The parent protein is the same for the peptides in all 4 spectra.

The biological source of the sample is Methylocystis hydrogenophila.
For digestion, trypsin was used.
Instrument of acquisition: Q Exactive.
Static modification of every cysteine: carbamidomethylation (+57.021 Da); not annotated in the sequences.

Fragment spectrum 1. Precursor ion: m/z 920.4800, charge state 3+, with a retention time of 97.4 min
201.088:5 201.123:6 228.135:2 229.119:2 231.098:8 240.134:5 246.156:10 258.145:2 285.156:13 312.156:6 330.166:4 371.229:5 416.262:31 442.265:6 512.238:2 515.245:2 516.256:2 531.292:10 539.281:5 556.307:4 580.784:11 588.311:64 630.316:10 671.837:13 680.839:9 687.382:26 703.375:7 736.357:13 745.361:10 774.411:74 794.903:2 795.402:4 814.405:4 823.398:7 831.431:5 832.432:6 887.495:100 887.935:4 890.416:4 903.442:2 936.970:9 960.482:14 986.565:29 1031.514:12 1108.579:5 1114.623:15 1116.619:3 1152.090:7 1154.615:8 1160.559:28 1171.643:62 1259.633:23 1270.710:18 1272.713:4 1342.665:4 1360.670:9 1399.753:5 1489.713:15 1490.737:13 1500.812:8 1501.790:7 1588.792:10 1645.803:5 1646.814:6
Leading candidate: KEIANFGAEAEVTEVGQVLSVGDGIAR
Match probability: 0.99
What each peak is:
mz,ion
246.16,y2
416.26,y4
531.29,y5
588.31,y6
687.38,y7
774.41,y8
887.50,y9
986.57,y10
1114.62,y11
1171.64,y12
1270.71,y13
1399.75,y14
1500.81,y15
258.15,b2
371.23,b3
442.27,b4
556.31,b5
703.38,b6
831.43,b8
960.48,b9
1031.51,b10
516.26,b10++
1160.56,b11
580.78,b11++
1259.63,b12
630.32,b12++
1360.67,b13
680.84,b13++
1489.71,b14
745.36,b14++
1588.79,b15
794.90,b15++
1645.80,b16
823.40,b16++
936.97,b18++
1154.62,y12-NH3
240.13,b2-H2O
539.28,b5-NH3
814.41,b8-NH3
1342.67,b13-H2O
671.84,b13-H2O++
736.36,b14-H2O++
201.09,internal AE
201.12,internal VT
228.14,internal QV
229.12,internal EV
231.10,internal TE
285.16,internal VGQ
312.16,internal EVT-H2O
330.17,internal EVT
795.40,b15++ iso1
1646.81,b16 iso1

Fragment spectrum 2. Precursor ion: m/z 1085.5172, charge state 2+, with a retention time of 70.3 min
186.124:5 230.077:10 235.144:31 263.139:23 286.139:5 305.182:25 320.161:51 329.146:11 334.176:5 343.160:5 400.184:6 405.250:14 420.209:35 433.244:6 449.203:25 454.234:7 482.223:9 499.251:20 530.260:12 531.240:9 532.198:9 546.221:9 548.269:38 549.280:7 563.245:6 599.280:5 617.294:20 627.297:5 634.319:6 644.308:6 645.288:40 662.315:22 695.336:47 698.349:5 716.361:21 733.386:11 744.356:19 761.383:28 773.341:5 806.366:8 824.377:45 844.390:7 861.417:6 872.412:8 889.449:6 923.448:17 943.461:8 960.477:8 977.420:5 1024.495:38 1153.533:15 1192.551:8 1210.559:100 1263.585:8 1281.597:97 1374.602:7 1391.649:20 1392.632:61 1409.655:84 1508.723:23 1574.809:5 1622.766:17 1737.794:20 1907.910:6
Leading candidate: VYGLDNVQAGETVEFQDGTK
Match probability: 0.99
What each peak is:
mz,ion
305.18,y3
420.21,y4
695.34,y6
824.38,y7
923.45,y8
1024.50,y9
1153.53,y10
1210.56,y11
1281.60,y12
1409.66,y13
1508.72,y14
1737.79,y16
1907.91,y18
263.14,b2
320.16,b3
433.24,b4
548.27,b5
662.32,b6
761.38,b7
889.45,b8
960.48,b9
1622.77,b15
531.24,y5-NH3
806.37,y7-H2O
1192.55,y11-H2O
1263.59,y12-H2O
1391.65,y13-H2O
1392.63,y13-NH3
530.26,b5-H2O
644.31,b6-H2O
645.29,b6-NH3
744.36,b7-NH3
872.41,b8-NH3
943.46,b9-NH3
235.14,a2
405.25,a4
634.32,a6
733.39,a7
230.08,internal DN
286.14,internal GLD
329.15,internal DNV
334.18,internal YGL
343.16,internal LDN
400.18,internal GLDN
449.20,internal YGLD

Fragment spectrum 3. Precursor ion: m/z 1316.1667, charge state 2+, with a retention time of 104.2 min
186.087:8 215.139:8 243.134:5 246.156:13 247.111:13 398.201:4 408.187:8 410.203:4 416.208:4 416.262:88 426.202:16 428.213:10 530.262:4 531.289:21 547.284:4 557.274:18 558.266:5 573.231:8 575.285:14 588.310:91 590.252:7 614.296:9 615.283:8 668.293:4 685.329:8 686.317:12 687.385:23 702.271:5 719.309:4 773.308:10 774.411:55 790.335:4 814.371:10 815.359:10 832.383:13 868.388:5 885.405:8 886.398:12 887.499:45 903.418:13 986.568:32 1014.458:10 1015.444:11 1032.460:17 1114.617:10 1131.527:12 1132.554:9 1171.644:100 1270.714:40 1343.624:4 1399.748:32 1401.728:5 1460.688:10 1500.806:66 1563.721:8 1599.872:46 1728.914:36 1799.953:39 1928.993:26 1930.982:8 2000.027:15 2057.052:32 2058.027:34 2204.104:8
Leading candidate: EIANFGAEAEVTEVGQVLSVGDGIAR
Match probability: 0.99
What each peak is:
mz,ion
246.16,y2
416.26,y4
531.29,y5
588.31,y6
687.39,y7
774.41,y8
887.50,y9
986.57,y10
1114.62,y11
1171.64,y12
1270.71,y13
1399.75,y14
1500.81,y15
1599.87,y16
1728.91,y17
1799.95,y18
1928.99,y19
2000.03,y20
2057.05,y21
2204.10,y22
243.13,b2
428.21,b4
575.29,b5
832.38,b8
903.42,b9
1032.46,b10
1131.53,b11
1460.69,b14
410.20,b4-H2O
557.27,b5-H2O
614.30,b6-H2O
615.28,b6-NH3
685.33,b7-H2O
686.32,b7-NH3
814.37,b8-H2O
815.36,b8-NH3
885.41,b9-H2O
886.40,b9-NH3
1014.46,b10-H2O
1015.44,b10-NH3
1343.62,b13-H2O
215.14,a2
547.28,a5
186.09,internal AN

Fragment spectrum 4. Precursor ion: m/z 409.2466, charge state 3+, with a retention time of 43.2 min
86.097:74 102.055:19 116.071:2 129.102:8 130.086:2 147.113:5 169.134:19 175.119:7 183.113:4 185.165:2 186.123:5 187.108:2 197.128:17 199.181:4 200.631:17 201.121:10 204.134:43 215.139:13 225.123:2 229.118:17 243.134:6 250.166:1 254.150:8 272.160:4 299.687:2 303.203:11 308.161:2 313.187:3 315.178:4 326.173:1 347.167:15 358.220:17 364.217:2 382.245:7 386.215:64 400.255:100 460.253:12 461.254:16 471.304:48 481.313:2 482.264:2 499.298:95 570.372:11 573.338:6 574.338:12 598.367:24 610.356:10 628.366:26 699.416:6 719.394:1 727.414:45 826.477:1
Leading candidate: RTGAIVEVPVGK
Match probability: 0.99
What each peak is:
mz,ion
147.11,y1
204.13,y2
303.20,y3
400.26,y4
200.63,y4++
250.17,y5++
628.37,y6
364.22,y7++
315.18,b3
386.22,b4
499.30,b5
598.37,b6
299.69,b6++
727.41,b7
826.48,b8
129.10,y1-H2O
130.09,y1-NH3
186.12,y2-H2O
187.11,y2-NH3
382.25,y4-H2O
610.36,y6-H2O
358.22,a4
471.30,a5
570.37,a6
699.42,a7
169.13,internal VP-CO
197.13,internal VP
201.12,internal VE-CO
229.12,internal VE
254.15,internal PVG
308.16,internal EVP-H2O
326.17,internal EVP
86.10,immonium L/I
102.06,immonium E

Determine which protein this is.
ATP synthase subunit alpha (atpA, A0A3G8M7C4, Methylocystis rosea).

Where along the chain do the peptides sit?
KEIANFGAEAEVTEVGQVLSVGDGIAR (14-40), EIANFGAEAEVTEVGQVLSVGDGIAR (15-40), VYGLDNVQAGETVEFQDGTK (41-60), RTGAIVEVPVGK (90-101).

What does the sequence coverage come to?
Of the 509 residues in the protein, the peptides cover 59, or 12%.